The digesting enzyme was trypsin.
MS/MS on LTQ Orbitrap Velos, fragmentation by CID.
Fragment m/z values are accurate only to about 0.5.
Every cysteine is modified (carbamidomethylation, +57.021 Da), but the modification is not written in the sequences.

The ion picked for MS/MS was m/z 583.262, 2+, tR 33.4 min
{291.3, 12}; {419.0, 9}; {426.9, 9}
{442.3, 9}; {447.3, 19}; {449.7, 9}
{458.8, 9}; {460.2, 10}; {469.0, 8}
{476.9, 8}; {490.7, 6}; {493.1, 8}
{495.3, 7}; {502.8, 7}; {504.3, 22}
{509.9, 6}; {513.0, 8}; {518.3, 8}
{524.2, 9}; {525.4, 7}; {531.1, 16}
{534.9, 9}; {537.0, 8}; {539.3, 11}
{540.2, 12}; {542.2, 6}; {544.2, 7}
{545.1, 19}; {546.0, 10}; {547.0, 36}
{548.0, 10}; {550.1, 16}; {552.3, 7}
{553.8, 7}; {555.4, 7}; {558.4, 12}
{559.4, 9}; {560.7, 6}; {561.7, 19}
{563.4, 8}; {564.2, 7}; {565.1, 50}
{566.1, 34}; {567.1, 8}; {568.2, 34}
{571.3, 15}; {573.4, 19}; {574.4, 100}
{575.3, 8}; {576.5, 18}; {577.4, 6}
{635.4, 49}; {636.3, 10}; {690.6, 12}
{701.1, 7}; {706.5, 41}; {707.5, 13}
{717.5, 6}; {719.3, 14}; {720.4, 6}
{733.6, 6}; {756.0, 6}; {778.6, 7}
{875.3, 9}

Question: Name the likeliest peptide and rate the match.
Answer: ASDDAAGMGVSGK
Assignment confidence: 0.99

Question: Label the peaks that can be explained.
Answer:
mz,ion
291.3,y3
442.3,b5-H2O
447.3,y5
460.2,b5
504.3,y11++
574.4,p-H2O++
635.4,y7
636.3,y7 isotope
706.5,y8
707.5,y8 isotope
719.3,b8
720.4,b8 isotope

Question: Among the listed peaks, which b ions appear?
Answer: b5 and b8.

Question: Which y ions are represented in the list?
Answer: y3, y5, y7, y8 and y11.